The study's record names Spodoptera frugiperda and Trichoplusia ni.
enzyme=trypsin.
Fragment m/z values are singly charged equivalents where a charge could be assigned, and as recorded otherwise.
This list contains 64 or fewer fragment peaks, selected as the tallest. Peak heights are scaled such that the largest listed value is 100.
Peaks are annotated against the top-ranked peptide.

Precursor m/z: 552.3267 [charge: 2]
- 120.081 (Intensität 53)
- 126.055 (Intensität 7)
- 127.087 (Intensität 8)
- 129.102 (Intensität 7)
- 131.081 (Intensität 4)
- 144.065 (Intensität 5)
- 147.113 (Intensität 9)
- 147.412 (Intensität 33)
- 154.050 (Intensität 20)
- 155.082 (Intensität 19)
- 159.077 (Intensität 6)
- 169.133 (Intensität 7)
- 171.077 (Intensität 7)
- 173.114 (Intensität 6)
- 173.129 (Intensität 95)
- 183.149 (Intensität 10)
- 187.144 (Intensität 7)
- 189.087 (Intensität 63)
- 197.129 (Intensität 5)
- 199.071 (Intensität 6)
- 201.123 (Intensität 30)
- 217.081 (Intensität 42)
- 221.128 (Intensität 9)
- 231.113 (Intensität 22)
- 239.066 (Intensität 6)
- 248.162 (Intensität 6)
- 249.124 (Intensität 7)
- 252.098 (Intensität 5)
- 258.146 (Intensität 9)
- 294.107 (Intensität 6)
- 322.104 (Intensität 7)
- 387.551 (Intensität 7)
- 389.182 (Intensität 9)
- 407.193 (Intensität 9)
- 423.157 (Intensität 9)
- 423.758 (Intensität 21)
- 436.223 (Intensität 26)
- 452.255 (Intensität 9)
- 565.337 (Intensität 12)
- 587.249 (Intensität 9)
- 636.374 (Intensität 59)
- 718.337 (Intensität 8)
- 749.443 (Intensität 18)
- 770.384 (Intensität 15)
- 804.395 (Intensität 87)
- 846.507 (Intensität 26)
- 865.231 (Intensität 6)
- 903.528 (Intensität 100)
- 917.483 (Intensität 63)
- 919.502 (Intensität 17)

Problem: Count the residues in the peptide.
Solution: 11 residues.

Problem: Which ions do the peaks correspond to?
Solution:
147.113,y1
452.255,y4
565.337,y5
636.374,y6
749.443,y7
846.507,y8
423.758,y8(2+)
903.528,y9
201.123,b2
258.146,b3
129.102,y1-H2O
173.129,a2
127.087,int(GP-CO)
131.081,int(SA-CO)
155.082,int(GP)
159.077,int(SA)
120.081,immonium F

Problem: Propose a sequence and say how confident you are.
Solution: SLGPIAIFSAK
Match confidence: very strong, 99%